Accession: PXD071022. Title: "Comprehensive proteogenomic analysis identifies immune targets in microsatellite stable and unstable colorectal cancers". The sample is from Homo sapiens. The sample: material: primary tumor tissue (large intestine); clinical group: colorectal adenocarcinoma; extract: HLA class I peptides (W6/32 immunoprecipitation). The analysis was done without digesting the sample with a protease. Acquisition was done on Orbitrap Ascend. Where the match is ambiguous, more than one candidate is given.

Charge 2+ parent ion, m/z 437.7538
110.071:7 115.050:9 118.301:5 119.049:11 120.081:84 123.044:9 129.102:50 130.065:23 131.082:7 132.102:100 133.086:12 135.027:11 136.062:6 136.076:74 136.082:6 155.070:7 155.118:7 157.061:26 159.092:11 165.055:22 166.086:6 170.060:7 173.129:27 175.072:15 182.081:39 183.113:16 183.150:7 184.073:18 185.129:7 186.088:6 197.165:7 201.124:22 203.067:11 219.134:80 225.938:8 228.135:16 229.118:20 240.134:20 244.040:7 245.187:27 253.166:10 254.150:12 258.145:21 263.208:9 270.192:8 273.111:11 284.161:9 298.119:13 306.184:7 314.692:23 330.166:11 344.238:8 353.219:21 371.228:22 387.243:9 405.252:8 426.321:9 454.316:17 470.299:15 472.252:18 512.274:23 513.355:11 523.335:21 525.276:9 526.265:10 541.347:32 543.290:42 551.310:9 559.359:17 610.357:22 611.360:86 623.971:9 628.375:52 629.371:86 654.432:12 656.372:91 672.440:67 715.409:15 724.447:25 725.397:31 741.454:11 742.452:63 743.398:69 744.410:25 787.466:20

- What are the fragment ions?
  y1 132.102, y2 219.134, y5 559.359, y6 672.440, y7 787.466, b2 203.067, b4 472.252, b5 543.290, b6 656.372, b7 743.398, y2-H2O 201.124, y5-H2O 541.347, y6-H2O 654.432, b5-H2O 525.276, b5-NH3 526.265, b7-H2O 725.397, a2 175.072, a6 628.375, a7 715.409, LRAL internal 454.316

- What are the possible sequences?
  1. SDLRALSL 99%

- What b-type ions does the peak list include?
  b2, b4, b5, b6 and b7.

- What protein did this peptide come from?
  Protein MON2 homolog (MON2, Q7Z3U7), residues 19 to 26.

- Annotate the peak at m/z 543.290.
  The peak at m/z 543.290 is b5: the first 5 residues (SDLRA), charge 1+.

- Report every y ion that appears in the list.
  y1, y2, y5, y6 and y7.